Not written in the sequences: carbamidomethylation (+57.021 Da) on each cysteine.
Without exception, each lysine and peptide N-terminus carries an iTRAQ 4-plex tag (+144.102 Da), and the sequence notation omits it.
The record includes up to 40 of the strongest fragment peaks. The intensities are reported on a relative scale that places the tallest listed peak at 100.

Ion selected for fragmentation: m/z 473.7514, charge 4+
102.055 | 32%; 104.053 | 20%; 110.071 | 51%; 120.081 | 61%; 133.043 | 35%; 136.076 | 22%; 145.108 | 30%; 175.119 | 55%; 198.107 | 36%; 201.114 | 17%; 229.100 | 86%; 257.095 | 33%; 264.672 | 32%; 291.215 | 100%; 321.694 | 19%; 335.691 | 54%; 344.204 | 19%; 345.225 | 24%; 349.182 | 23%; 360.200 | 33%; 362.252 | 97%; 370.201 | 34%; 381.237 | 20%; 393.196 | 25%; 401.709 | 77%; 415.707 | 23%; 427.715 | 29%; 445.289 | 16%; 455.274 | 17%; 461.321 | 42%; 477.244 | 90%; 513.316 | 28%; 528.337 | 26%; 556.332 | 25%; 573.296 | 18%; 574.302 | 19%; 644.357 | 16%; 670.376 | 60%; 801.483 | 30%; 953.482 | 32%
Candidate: VHVTQEDFEMAVAK
Est. probability: 90%
Calculated mass: 1890.9753 Da
Precursor error: +0.6 ppm
Matched intensity: 40%
Source protein: 26S proteasome regulatory subunit 8 (Psmc5, P62196)
Residues whose order the peaks leave open: V1-H2, V3-D7, F8-A11
Fragment assignments:
y1	291.215
y2	362.252
y3	461.321
b2	381.237
b7	953.482
b7^2	477.244
y2-NH3	345.225
imm E	102.055
imm M	104.053
imm H	110.071
imm F	120.081
intact tag	145.108

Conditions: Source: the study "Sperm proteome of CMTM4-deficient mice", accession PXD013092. The sample derives from Mus musculus. Experimental condition: material: sperm; itraq mix: Cmtm4 knockout and wild type. The digesting enzyme was trypsin. Data acquired on Q Exactive.